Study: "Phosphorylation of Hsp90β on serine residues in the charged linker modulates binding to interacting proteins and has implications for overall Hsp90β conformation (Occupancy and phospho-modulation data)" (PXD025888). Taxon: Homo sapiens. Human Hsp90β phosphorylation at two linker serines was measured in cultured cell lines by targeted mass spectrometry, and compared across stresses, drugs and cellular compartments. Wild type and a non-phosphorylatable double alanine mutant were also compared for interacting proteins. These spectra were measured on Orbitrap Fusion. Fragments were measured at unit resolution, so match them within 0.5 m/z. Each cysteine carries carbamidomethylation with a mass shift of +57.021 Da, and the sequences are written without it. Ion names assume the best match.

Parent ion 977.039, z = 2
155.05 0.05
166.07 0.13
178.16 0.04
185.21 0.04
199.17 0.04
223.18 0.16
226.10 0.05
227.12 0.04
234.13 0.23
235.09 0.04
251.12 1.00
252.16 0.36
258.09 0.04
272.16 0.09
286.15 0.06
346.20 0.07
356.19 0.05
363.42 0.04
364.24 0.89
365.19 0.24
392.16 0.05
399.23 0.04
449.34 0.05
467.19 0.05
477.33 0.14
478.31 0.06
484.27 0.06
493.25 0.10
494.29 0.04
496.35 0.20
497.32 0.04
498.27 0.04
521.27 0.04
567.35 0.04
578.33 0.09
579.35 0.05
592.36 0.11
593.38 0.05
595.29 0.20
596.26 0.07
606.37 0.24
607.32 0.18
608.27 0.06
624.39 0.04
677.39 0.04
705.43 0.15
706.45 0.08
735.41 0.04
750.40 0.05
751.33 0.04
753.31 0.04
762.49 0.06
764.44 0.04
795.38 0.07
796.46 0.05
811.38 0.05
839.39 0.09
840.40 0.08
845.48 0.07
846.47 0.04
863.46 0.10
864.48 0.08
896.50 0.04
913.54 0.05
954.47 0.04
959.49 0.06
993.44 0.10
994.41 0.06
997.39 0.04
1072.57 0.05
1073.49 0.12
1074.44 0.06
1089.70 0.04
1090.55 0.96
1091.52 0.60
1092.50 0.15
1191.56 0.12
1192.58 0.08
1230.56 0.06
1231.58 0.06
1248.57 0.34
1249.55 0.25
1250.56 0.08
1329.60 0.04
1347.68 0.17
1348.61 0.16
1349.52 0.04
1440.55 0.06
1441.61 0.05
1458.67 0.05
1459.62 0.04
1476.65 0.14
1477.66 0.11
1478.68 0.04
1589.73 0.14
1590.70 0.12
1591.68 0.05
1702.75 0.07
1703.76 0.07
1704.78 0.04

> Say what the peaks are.
- y(1) +K[Label:13C(6)15N(2)], 155.05
- y(2) +P, 252.16
- y(3) +F, 399.23
- y(4) +P, 496.35
- y(5) +Q, 624.39
- y(7) +GN, 795.38
- y(8) +T, 896.50
- y(9) +P, 993.44
- y(10) +P, 1090.55
- y(11) +T, 1191.56
- y(12) +G, 1248.57
- y(13) +V, 1347.68
- y(14) +E, 1476.65
- y(15) +I, 1589.73
- b(2) +LH, 251.12
- b(3) +I, 364.24
- b(4) +I, 477.33
- b(5) +E, 606.37
- b(6) +V, 705.43
- b(7) +G, 762.49
- b(8) +T, 863.46
- y(2)-H2O, 234.13
- y(10)-H2O, 1072.57
- y(10)-NH3, 1073.49
- y(12)-H2O, 1230.56
- y(12)-NH3, 1231.58
- y(14)-H2O, 1458.67
- b(3)-H2O, 346.20
- b(8)-H2O, 845.48
- a(2), 223.18
- a(4), 449.34
- a(5), 578.33
- a(6), 677.39
- b(3) 13C, 365.19
- b(6) 13C, 706.45
- y(7) 13C, 796.46
- y(9) 13C, 994.41
- y(10)-NH3 13C, 1074.44
- y(10) 13C, 1091.52
- y(11) 13C, 1192.58
- y(12) 13C, 1249.55
- y(13) 13C, 1348.61
- y(14) 13C, 1477.66
- y(15) 13C, 1590.70

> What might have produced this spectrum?
- LHIIEVGTPPTGNQPFPK[Label:13C(6)15N(2)] (confidence 99%)

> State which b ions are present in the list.
b2, b3, b4, b5, b6, b7 and b8.

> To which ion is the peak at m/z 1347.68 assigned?
The peak at m/z 1347.68 is assigned to y(13), which represents the last 13 residues (VGTPPTGNQPFPK), charge 1+.